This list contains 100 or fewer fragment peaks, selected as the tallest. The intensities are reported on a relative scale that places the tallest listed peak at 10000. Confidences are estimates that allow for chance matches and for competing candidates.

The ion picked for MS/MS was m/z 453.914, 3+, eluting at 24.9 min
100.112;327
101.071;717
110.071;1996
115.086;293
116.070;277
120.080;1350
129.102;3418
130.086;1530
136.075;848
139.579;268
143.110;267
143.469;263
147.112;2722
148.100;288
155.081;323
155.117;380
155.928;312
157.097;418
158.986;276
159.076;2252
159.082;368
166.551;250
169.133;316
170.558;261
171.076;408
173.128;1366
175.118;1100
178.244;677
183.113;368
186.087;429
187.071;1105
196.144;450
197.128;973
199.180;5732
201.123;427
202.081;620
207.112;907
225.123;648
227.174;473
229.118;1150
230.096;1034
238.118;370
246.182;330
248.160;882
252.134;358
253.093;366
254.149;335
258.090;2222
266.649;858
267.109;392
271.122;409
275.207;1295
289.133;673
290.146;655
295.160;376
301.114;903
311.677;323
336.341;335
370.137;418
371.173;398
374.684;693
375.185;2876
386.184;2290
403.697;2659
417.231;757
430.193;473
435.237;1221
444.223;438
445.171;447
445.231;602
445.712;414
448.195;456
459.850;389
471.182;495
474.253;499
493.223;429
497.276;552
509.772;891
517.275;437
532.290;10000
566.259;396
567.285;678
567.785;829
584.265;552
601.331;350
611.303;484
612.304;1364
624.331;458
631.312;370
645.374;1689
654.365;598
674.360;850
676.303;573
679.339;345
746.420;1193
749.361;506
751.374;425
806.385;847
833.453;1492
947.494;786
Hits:
#1 LIDANSTIPC[Carbamidomethyl]KK: 99%
Modifications: carbamidomethylation on C10
Theoretical neutral mass: 1358.7228 Da
Bond coverage: 10 of 11
Taxon: Prevotella intermedia
Order not shown by the fragments: none
Peak labels: y1 (147.112), y2 (275.207), y3 (435.237), y4 (532.290), y4 2+ (266.649), y5 (645.374), y6 (746.420), y7 (833.453), y7 2+ (417.231), y8 (947.494), y8 2+ (474.253), y9 2+ (509.772), y10 2+ (567.285), b2 (227.174), y1-H2O (129.102), y1-NH3 (130.086), a2 (199.180), int DAN (301.114), int IPC[Carbamidomethyl] (371.173), int PC[Carbamidomethyl]K (386.184), y10 2+ iso1 (567.785)

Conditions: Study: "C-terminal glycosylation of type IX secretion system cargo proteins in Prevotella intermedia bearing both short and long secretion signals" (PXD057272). The biological material was derived from Prevotella intermedia ATCC 25611 = DSM 20706. Proteins were digested with trypsin. The instrument was Orbitrap Fusion Lumos.